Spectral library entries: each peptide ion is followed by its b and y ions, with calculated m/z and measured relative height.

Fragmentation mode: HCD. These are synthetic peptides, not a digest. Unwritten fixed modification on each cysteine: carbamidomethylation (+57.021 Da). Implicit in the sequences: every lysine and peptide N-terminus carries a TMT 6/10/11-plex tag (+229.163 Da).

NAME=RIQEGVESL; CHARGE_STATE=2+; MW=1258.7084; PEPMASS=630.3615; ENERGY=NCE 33
m/z:132.102 height:12 ion:y1
m/z:219.134 height:29 ion:y2
m/z:348.177 height:4 ion:y3
m/z:378.732 height:17 ion:b4 2+
m/z:386.271 height:5 ion:b1
m/z:407.243 height:10 ion:b5 2+
m/z:456.777 height:17 ion:b6 2+
m/z:521.298 height:100 ion:b7 2+
m/z:564.814 height:50 ion:b8 2+
m/z:627.414 height:3 ion:b3
m/z:756.457 height:2 ion:b4
m/z:813.478 height:3 ion:b5
m/z:912.546 height:7 ion:b6
m/z:1041.589 height:10 ion:b7
m/z:1128.621 height:2 ion:b8

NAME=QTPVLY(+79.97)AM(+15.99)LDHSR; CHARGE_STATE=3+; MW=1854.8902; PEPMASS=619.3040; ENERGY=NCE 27
m/z:175.119 height:11 ion:y1
m/z:200.109 height:8 ion:y3 2+
m/z:257.622 height:2 ion:y4 2+
m/z:262.151 height:20 ion:y2
m/z:314.164 height:8 ion:y5 2+
m/z:358.229 height:5 ion:b1
m/z:387.682 height:10 ion:y6 2+
m/z:399.210 height:27 ion:y3
m/z:423.200 height:24 ion:y7 2+
m/z:459.276 height:34 ion:b2
m/z:514.237 height:36 ion:y4
m/z:544.715 height:26 ion:y8 2+
m/z:556.329 height:4 ion:b3
m/z:601.257 height:41 ion:y9 2+
m/z:627.321 height:36 ion:y5
m/z:655.398 height:100 ion:b4
m/z:699.318 height:6 ion:y11 2+
m/z:749.842 height:2 ion:y12 2+
m/z:768.482 height:43 ion:b5
m/z:774.356 height:17 ion:y6
m/z:797.881 height:6 ion:b11 2+
m/z:841.397 height:2 ion:b12 2+
m/z:845.393 height:18 ion:y7
m/z:1011.511 height:6 ion:b6
m/z:1082.548 height:6 ion:b7
m/z:1088.423 height:13 ion:y8
m/z:1201.507 height:4 ion:y9
m/z:1229.584 height:2 ion:b8

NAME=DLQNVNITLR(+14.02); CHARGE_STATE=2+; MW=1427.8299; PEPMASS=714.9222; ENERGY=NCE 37
m/z:189.135 height:100 ion:y1
m/z:302.219 height:8 ion:y2
m/z:345.197 height:94 ion:b1
m/z:403.266 height:8 ion:y3
m/z:458.281 height:35 ion:b2
m/z:516.350 height:5 ion:y4
m/z:586.340 height:41 ion:b3
m/z:630.393 height:14 ion:y5
m/z:700.383 height:58 ion:b4
m/z:729.462 height:10 ion:y6
m/z:799.451 height:35 ion:b5
m/z:843.505 height:19 ion:y7
m/z:913.494 height:45 ion:b6
m/z:971.563 height:16 ion:y8
m/z:1026.578 height:13 ion:b7
m/z:1084.647 height:29 ion:y9
m/z:1127.626 height:11 ion:b8
m/z:1240.710 height:4 ion:b9

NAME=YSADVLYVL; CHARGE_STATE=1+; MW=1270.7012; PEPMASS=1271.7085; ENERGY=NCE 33
m/z:393.234 height:12 ion:b1
m/z:480.266 height:10 ion:b2
m/z:551.303 height:8 ion:b3
m/z:666.330 height:100 ion:b4
m/z:765.398 height:57 ion:b5
m/z:878.482 height:64 ion:b6
m/z:1041.545 height:38 ion:b7
m/z:1140.614 height:14 ion:b8

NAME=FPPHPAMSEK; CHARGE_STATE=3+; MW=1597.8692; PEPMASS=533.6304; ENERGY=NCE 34
m/z:354.705 height:78 ion:b4 2+
m/z:362.199 height:4 ion:y4 2+
m/z:376.276 height:33 ion:y1
m/z:377.239 height:99 ion:b1
m/z:403.232 height:11 ion:b5 2+
m/z:438.750 height:36 ion:b6 2+
m/z:446.244 height:82 ion:y6 2+
m/z:474.291 height:29 ion:b2
m/z:504.270 height:7 ion:b7 2+
m/z:505.318 height:25 ion:y2
m/z:514.773 height:2 ion:y7 2+
m/z:547.786 height:3 ion:b8 2+
m/z:571.344 height:13 ion:b3
m/z:592.350 height:87 ion:y3
m/z:611.826 height:13 ion:y9 2+
m/z:708.403 height:91 ion:b4
m/z:723.391 height:100 ion:y4
m/z:794.428 height:53 ion:y5
m/z:891.481 height:54 ion:y6

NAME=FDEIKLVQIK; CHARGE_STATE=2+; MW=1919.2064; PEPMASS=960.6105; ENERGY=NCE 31
m/z:376.276 height:100 ion:y1
m/z:489.360 height:30 ion:y2
m/z:492.266 height:41 ion:b2
m/z:617.418 height:41 ion:y3
m/z:650.460 height:27 ion:y7 2+
m/z:652.405 height:20 ion:b7 2+
m/z:714.981 height:96 ion:y8 2+
m/z:734.392 height:25 ion:b4
m/z:772.976 height:23 ion:b9 2+
m/z:829.571 height:24 ion:y5
m/z:1091.650 height:35 ion:b5
m/z:1186.829 height:26 ion:y6
m/z:1204.734 height:39 ion:b6
m/z:1303.803 height:38 ion:b7
m/z:1431.861 height:16 ion:b8
m/z:1544.945 height:50 ion:b9

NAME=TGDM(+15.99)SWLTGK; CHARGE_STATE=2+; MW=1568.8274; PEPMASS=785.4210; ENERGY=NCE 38
m/z:331.218 height:28 ion:b1
m/z:376.276 height:25 ion:y1
m/z:388.239 height:10 ion:b2
m/z:433.297 height:58 ion:y2
m/z:503.266 height:100 ion:b3
m/z:534.345 height:53 ion:y3
m/z:620.316 height:1 ion:y9 2+
m/z:647.429 height:28 ion:y4
m/z:650.302 height:3 ion:b4
m/z:737.334 height:4 ion:b5
m/z:833.508 height:17 ion:y5
m/z:920.540 height:12 ion:y6
m/z:923.413 height:3 ion:b6
m/z:1036.497 height:2 ion:b7
m/z:1067.576 height:2 ion:y7

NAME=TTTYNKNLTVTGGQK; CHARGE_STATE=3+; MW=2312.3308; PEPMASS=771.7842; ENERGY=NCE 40
m/z:331.218 height:39 ion:b1
m/z:376.276 height:83 ion:y1
m/z:432.266 height:21 ion:b2
m/z:504.334 height:19 ion:y2
m/z:533.313 height:31 ion:b3
m/z:561.356 height:27 ion:y3
m/z:584.342 height:16 ion:b6 2+
m/z:618.377 height:63 ion:y4
m/z:641.364 height:69 ion:b7 2+
m/z:696.377 height:22 ion:b4
m/z:697.906 height:44 ion:b8 2+
m/z:719.425 height:100 ion:y5
m/z:748.430 height:40 ion:b9 2+
m/z:752.467 height:7 ion:y10 2+
m/z:797.964 height:13 ion:b10 2+
m/z:809.488 height:8 ion:y11 2+
m/z:810.419 height:27 ion:b5
m/z:818.493 height:43 ion:y6
m/z:848.488 height:10 ion:b11 2+
m/z:891.020 height:5 ion:y12 2+
m/z:905.509 height:5 ion:b13 2+
m/z:919.541 height:60 ion:y7
m/z:969.538 height:7 ion:b14 2+
m/z:992.067 height:10 ion:y14 2+
m/z:1032.625 height:20 ion:y8
m/z:1146.668 height:22 ion:y9
m/z:1281.720 height:10 ion:b7
m/z:1394.804 height:7 ion:b8

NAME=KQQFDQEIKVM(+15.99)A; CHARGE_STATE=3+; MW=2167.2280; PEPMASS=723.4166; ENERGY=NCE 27
m/z:422.276 height:19 ion:b3 2+
m/z:495.810 height:12 ion:b4 2+
m/z:553.324 height:100 ion:b5 2+
m/z:617.353 height:12 ion:b6 2+
m/z:681.875 height:31 ion:b7 2+
m/z:693.417 height:19 ion:y4
m/z:738.417 height:12 ion:b8 2+
m/z:1063.602 height:12 ion:y7

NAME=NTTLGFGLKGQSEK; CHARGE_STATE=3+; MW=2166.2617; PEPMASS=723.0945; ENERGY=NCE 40
m/z:344.213 height:46 ion:b1
m/z:376.276 height:100 ion:y1
m/z:445.261 height:36 ion:b2
m/z:505.318 height:22 ion:y2
m/z:546.308 height:49 ion:b3
m/z:567.848 height:15 ion:y6 2+
m/z:592.350 height:39 ion:y3
m/z:624.390 height:10 ion:y7 2+
m/z:652.901 height:20 ion:y8 2+
m/z:659.393 height:39 ion:b4
m/z:695.927 height:10 ion:b9 2+
m/z:716.414 height:46 ion:b5
m/z:720.409 height:10 ion:y4
m/z:726.435 height:15 ion:y9 2+
m/z:754.945 height:34 ion:y10 2+
m/z:777.430 height:69 ion:y5
m/z:788.467 height:14 ion:b11 2+
m/z:811.488 height:19 ion:y11 2+
m/z:862.011 height:19 ion:y12 2+
m/z:863.482 height:24 ion:b6
m/z:896.504 height:14 ion:b13 2+
m/z:912.535 height:25 ion:y13 2+
m/z:920.504 height:39 ion:b7
m/z:1033.588 height:10 ion:b8
m/z:1304.794 height:15 ion:y8